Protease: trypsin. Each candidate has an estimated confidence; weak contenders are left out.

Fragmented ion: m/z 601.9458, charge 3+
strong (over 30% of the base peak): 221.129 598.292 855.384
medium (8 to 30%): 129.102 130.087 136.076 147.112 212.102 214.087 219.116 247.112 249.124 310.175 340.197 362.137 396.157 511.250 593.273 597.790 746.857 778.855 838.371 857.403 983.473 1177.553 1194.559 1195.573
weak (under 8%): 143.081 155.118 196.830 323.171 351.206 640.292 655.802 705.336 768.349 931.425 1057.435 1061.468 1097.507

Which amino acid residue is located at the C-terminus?
K, lysine.

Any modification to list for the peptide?
Yes, it is modified: oxidation on M3.

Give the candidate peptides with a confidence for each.
TFM(+15.99)VDPNKSQESNYK (prob. 0.99)

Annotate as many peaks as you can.
  129.102 y1-H2O+
  130.087 y1-NH3+
  136.076 immonium Y
  147.112 y1+
  212.102 internal PN
  219.116 internal M(+15.99)V-CO
  221.129 a2+
  247.112 internal M(+15.99)V
  249.124 b2+
  310.175 y2+
  340.197 internal PNK
  362.137 internal M(+15.99)VD
  396.157 b3+
  511.250 y4+
  597.790 y10++
  640.292 y5+
  768.349 y6+
  855.384 y7+
  931.425 b8-H2O+
  983.473 y8+
  1097.507 y9+
  1177.553 y10-NH3+
  1194.559 y10+

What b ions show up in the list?
b2 and b3.